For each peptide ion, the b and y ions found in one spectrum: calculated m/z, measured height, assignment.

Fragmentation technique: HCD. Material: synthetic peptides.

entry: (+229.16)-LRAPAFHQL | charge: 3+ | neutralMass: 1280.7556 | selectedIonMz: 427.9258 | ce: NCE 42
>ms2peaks
132.102 : 33 [y1]; 250.181 : 54 [b2++]; 260.160 : 2 [y2]; 285.700 : 18 [b3++]; 334.226 : 22 [b4++]; 343.254 : 32 [b1]; 369.745 : 100 [b5++]; 397.219 : 3 [y3]; 443.279 : 57 [b6++]; 470.262 : 1 [y8++]
499.355 : 18 [b2]; 511.809 : 4 [b7++]; 570.393 : 5 [b3]; 667.445 : 5 [b4]; 738.482 : 37 [b5]; 885.551 : 20 [b6]

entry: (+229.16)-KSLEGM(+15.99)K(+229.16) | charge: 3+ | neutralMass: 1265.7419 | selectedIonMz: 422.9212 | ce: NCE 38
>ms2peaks
262.159 : 8 [y2++]; 290.670 : 4 [y3++]; 376.276 : 99 [y1]; 445.297 : 100 [b2]; 523.311 : 9 [y2]; 558.381 : 47 [b3]; 580.333 : 26 [y3]; 687.424 : 17 [b4]; 709.375 : 7 [y4]; 744.445 : 6 [b5]

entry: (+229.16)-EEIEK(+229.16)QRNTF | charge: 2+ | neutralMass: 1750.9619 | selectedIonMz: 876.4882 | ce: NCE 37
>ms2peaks
359.213 : 66 [b1]; 488.255 : 100 [b2]; 511.801 : 27 [y6++]; 537.278 : 26 [y4]; 601.339 : 36 [b3]; 608.353 : 26 [b6++]; 632.864 : 24 [y8++]; 686.403 : 34 [b7++]; 697.385 : 29 [y9++]; 730.382 : 53 [b4]
743.425 : 35 [b8++]; 793.949 : 28 [b9++]; 1022.594 : 71 [y6]; 1151.637 : 52 [y7]; 1215.698 : 23 [b6]; 1264.721 : 63 [y8]; 1393.764 : 57 [y9]

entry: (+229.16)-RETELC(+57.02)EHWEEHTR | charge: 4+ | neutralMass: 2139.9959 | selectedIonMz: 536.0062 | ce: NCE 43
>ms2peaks
175.119 : 71 [y1]; 193.639 : 9 [b1++]; 207.116 : 7 [y3++]; 258.161 : 9 [b2++]; 276.167 : 28 [y2]; 308.684 : 5 [b3++]; 373.206 : 68 [b4++]; 386.271 : 11 [b1]; 413.226 : 55 [y3]; 428.878 : 16 [b8+++]
429.199 : 8 [y6++]; 429.748 : 33 [b5++]; 490.905 : 7 [b9+++]; 497.728 : 7 [y7++]; 509.763 : 77 [b6++]; 533.919 : 5 [b10+++]; 542.268 : 54 [y4]; 574.284 : 100 [b7++]; 616.362 : 2 [b3]; 642.265 : 4 [y9++]
642.814 : 31 [b8++]; 671.311 : 81 [y5]; 735.854 : 3 [b9++]; 745.404 : 15 [b4]; 800.375 : 4 [b10++]; 857.390 : 45 [y6]; 864.896 : 2 [b11++]; 994.449 : 5 [y7]; 1018.519 : 5 [b6]; 1147.562 : 16 [b7]